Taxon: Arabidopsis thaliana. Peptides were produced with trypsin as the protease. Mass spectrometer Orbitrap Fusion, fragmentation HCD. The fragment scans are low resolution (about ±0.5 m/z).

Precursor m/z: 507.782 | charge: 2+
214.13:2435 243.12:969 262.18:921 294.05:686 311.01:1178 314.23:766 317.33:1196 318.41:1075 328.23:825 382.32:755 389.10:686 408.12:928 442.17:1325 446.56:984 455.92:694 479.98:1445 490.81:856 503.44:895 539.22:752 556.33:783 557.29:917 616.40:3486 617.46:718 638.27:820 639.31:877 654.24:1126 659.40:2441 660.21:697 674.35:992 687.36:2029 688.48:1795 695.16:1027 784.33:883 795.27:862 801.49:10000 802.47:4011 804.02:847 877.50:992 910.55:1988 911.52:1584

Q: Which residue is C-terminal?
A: Lysine, i.e. K.

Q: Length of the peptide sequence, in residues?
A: 10 residues.

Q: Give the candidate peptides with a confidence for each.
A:
1. NVNAGLEAVK 0.99

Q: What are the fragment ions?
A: 214.13 -> b2 | 317.33 -> y3 | 328.23 -> b3 | 382.32 -> b4-NH3 | 616.40 -> y6 | 617.46 -> y6 M+1 | 687.36 -> y7 | 801.49 -> y8 | 802.47 -> y8 M+1

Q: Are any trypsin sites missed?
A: There are none.

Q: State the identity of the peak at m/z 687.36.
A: Identity of m/z 687.36: y7 - the last 7 residues (AGLEAVK), charge 1+.

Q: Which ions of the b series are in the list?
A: b2 and b3.

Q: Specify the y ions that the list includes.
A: y3, y6, y7 and y8.